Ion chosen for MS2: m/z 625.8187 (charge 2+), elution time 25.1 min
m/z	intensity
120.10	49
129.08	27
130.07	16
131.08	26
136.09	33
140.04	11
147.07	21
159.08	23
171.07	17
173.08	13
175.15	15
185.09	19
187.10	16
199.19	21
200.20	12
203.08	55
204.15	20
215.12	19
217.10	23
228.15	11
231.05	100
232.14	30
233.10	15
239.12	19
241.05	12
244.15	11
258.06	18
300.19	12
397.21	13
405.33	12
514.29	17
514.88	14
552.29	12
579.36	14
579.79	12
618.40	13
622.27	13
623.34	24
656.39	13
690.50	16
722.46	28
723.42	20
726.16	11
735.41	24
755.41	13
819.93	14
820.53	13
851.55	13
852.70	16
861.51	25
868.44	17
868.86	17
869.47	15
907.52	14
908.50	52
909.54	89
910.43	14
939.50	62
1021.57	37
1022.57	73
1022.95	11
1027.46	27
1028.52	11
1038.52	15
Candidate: TEIGEVAEQFK
Match confidence: highly likely
Modifications: none
Molecular formula: C55H87N13O20
Monoisotopic mass: 1249.6190 Da
Matched intensity: 23%
Backbone bonds with an ion: 4 of 10
What each peak is:
b2 231.05
b9-H2O 939.50
a2 203.08
imm F 120.10
y1-H2O 129.08
y1 147.07
y8 907.52
y5 622.27

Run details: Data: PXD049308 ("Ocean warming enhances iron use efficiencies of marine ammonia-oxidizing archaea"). The sample was prepared from Nitrosopumilus maritimus SCM1. Conditions of this sample: strain: SCM1; material: whole cells; medium: trace metal clean medium with 1 mM ammonia. Enzyme: trypsin. Analysis was carried out on Orbitrap Fusion. Fragment m/z values are accurate only to about 0.5.